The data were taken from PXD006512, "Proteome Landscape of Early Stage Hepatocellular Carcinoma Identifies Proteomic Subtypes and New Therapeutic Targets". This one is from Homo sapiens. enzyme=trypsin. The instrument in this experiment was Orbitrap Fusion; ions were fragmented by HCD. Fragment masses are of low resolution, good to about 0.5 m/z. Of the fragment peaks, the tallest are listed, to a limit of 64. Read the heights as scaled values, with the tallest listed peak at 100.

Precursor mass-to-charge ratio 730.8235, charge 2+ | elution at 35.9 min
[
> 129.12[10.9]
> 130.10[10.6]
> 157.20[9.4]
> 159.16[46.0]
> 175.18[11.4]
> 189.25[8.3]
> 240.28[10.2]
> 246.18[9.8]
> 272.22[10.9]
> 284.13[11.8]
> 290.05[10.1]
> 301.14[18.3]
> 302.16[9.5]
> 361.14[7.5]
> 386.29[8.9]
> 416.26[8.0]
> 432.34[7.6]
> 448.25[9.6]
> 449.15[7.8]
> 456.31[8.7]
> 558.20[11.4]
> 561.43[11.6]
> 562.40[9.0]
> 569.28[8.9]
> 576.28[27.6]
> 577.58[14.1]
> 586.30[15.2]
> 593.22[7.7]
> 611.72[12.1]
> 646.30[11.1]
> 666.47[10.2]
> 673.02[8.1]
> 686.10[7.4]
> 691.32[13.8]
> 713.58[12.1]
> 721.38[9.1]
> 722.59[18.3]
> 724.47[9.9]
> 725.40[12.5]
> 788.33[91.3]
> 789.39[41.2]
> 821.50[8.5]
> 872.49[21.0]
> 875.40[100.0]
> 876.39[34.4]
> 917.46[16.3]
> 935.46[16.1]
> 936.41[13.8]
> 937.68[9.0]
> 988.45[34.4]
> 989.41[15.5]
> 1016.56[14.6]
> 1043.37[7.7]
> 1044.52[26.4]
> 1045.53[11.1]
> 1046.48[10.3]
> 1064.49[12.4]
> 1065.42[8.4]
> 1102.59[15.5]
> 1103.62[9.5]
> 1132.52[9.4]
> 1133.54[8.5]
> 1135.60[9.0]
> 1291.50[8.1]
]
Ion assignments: y1 (175.18) | y5 (576.28) | y6 (691.32) | y7 (788.33) | y8 (875.40) | y9 (988.45) | y10 (1102.59) | b5 (586.30) | y1-H2O (157.20) | b5-NH3 (569.28) | a5 or y5-H2O (558.20) | immonium W (159.16) | y7+i (789.39) | y8+i (876.39) | y9+i (989.41) | y10+i (1103.62)
Peptide candidates:
* GDWNLSPDAENSR (almost certain)
Modified residues: none
Elemental formula: C60H89N19O24
Precursor error: -0.2 ppm
Matched intensity: 48%
Organism: Homo sapiens
Measured neutral mass: 1459.632 Da
Residues the ladder does not order: G1-W3, A9-S12